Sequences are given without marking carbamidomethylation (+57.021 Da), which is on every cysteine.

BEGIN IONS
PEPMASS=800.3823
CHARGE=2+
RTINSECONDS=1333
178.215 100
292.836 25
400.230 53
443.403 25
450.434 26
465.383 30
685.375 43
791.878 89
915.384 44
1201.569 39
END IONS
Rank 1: KNWGGQEDREPAGR (confidence 60%)
Fragment ions: 400.230 = y4+; 685.375 = y6+; 915.384 = b8+; 791.878 = parent-NH3++

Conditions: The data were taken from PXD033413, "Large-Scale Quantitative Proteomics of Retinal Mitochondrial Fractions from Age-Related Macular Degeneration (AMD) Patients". The sample material stems from Homo sapiens. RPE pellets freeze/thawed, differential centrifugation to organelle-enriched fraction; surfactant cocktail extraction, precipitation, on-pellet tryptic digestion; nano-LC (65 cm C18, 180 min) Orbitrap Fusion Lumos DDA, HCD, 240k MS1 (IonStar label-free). Experimental condition: material: retinal pigment epithelium, organelle-enriched fraction; clinical group: no AMD (Minnesota Grading System stage 1). Proteins were proteolysed with trypsin. The data come from Orbitrap Fusion Lumos.